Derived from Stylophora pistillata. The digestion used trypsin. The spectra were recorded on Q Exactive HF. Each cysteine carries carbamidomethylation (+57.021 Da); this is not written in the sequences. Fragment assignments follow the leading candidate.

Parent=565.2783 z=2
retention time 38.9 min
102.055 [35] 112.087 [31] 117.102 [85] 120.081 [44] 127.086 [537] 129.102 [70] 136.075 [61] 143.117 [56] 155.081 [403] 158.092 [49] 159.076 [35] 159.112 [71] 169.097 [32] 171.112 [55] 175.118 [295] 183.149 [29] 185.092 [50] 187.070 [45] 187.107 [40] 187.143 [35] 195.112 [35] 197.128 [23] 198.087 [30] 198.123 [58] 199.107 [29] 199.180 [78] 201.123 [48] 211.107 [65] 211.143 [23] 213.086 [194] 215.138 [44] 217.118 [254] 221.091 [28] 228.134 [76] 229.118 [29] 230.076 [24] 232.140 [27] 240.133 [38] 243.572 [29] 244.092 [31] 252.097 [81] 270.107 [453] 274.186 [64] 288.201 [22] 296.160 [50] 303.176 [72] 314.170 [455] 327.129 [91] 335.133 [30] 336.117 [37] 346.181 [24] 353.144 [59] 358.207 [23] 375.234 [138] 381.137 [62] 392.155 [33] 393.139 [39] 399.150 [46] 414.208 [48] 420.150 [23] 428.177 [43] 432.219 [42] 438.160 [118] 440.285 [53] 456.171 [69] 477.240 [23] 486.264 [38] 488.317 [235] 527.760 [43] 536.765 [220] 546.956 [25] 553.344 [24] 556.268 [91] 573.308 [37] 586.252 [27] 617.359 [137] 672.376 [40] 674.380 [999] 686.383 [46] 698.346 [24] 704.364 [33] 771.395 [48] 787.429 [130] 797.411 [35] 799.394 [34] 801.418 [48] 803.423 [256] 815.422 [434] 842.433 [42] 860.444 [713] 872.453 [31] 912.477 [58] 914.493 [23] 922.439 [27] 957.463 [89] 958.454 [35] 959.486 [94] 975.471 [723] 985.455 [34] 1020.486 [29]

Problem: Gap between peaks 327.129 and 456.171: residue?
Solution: Between the peaks lies a gap of 129.042, matching glutamate (E), for which the residue mass is 129.043.

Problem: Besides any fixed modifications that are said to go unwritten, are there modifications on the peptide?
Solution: Yes, it has deamidation on N3.

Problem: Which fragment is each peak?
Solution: 102.055 [imm E] | 112.087 [imm R-NH3] | 127.086 [a_2+] | 155.081 [b_2+] | 158.092 [y_1-NH3+] | 159.076 [internal GE-CO] | 175.118 [y_1+] | 185.092 [internal PN[+0.9840]-CO] | 187.070 [internal GE] | 187.143 [internal LT-CO] | 197.128 [internal LT-H2O] | 201.123 [internal TV] | 213.086 [internal PN[+0.9840]] | 215.138 [internal LT] | 244.092 [internal GEG] | 252.097 [b_3-H2O+] | 270.107 [b_3+] | 274.186 [y_2+] | 327.129 [b_4+] | 358.207 [y_3-NH3+] | 375.234 [y_3+] | 399.150 [internal PN[+0.9840]GE] | 428.177 [a_5+] | 438.160 [b_5-H2O+] | 456.171 [b_5+] | 488.317 [y_4+] | 527.760 [y_10-H2O++] | 536.765 [y_10++] | 556.268 [precursor-H2O++] | 617.359 [y_5+] | 674.380 [y_6+] | 803.423 [y_7+] | 842.433 [y_8-H2O+] | 860.444 [y_8+] | 957.463 [y_9-H2O+] | 975.471 [y_9+]

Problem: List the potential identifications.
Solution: GPN[+0.9840]GEGELTVR, 0.99